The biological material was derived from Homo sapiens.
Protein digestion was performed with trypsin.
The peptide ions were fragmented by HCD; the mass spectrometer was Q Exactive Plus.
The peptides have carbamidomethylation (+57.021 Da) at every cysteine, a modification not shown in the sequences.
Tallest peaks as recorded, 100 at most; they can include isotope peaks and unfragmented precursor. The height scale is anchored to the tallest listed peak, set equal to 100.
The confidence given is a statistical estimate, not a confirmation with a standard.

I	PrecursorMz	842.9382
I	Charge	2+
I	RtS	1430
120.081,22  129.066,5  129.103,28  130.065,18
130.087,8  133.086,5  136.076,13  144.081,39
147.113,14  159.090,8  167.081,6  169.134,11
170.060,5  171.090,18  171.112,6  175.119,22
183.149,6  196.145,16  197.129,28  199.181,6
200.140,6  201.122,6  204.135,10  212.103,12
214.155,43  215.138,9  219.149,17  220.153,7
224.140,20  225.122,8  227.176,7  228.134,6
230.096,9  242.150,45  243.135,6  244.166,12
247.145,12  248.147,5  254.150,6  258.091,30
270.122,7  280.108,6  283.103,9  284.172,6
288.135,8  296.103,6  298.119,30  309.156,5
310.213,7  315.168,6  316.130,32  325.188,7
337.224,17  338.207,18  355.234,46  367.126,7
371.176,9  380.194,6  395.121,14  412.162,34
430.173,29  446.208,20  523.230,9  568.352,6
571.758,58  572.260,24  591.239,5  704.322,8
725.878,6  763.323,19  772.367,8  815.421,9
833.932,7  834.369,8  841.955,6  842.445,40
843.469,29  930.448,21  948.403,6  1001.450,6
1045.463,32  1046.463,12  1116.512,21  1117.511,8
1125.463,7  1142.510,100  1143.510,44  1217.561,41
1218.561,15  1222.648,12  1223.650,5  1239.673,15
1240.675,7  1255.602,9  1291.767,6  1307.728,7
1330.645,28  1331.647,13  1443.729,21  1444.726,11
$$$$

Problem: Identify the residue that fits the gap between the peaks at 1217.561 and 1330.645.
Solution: The observed gap, 113.084, agrees with the residue mass of leucine or isoleucine (L/I), 113.084.

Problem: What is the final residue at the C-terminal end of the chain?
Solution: Glycine (G)

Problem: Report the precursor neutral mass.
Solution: Neutral mass = 2 × (m/z − 1.00728) = 1683.862 Da.

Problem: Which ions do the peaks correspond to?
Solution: y2-18 (171.112), a2 (214.155), b2-18 (224.140), b2-17 (225.122), b2 (242.150), b3-18 (337.224), b3-17 (338.207), b3 (355.234), int(PCI) (371.176), y4 (446.208), y7 (815.421), precursor-18^2+ (833.932), y8 (930.448), y10 (1116.512), y10 M+1 (1117.511), y11 (1217.561), y11 M+1 (1218.561), b11-17 (1222.648), b11-17 M+1 (1223.650), b11 (1239.673), b11 M+1 (1240.675), y12 (1330.645), y12 M+1 (1331.647), y13 (1443.729), y13 M+1 (1444.726)

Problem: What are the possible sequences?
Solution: QLLLTADDRVNPCIG - 0.99

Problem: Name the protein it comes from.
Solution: Fructose-bisphosphate aldolase A (ALDOA, P04075), residues 61 to 75.

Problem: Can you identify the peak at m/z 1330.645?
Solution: It is y12 at m/z 1330.645: the last 12 residues (LTADDRVNPCIG), charge 1+.

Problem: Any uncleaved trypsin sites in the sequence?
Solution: 1 missed: after R9.

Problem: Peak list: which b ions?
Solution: b2, b3 and b11.